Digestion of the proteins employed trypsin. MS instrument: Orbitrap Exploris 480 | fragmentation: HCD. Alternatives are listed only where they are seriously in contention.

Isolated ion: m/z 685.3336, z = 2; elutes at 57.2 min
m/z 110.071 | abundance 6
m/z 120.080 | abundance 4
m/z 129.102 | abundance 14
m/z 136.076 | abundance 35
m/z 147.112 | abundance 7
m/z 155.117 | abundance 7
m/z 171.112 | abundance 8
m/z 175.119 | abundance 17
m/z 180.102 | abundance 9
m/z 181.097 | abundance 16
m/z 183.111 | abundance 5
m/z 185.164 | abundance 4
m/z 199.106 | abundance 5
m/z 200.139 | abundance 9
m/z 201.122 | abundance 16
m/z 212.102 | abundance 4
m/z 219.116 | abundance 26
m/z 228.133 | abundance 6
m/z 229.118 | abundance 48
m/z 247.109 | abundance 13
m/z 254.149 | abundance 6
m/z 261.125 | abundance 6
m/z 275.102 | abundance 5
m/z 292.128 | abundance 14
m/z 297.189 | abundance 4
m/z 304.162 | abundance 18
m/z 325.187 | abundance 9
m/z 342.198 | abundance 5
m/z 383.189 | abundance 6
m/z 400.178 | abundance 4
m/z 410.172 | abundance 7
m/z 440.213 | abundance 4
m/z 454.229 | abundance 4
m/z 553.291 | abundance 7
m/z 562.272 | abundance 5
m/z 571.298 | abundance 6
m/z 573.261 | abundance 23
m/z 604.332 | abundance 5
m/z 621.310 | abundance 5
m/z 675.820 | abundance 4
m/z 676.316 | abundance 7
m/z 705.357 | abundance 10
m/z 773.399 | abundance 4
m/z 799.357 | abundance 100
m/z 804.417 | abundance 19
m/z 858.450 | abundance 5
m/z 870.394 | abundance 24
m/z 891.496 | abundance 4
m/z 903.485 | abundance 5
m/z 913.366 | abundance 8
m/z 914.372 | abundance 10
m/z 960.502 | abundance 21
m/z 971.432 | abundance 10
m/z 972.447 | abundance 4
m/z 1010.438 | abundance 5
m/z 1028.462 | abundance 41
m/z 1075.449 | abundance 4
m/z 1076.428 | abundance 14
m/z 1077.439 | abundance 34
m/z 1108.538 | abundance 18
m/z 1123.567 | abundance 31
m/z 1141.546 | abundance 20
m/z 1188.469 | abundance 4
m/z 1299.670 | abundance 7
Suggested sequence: VEIGTAPEPGDER [0.99]
Modifications: none; Calculated monoisotopic mass: 1368.6521 Da; Intensity explained: 42%; Order not fixed by the main ion series: V1-E2, P7-E8, P9-D11
Matched peaks:
y7: 799.357
b2: 229.118
y10: 1028.462
y8: 870.394
y5: 573.261
y11: 1141.546
y2: 304.162
y1: 175.119
a2: 201.122
y9: 971.432
int(IG): 171.112
b6-H2O: 553.291
y11-H2O++: 562.272
b3: 342.198
y7++: 400.178
Further peaks fit a co-eluting peptide: M[Oxidation]VYGVVQTETAR, charge 2, m/z 685.34; its peaks: b2 247.109, b3 410.172, y7 804.417, y8 903.485, y9 960.502, y10 1123.567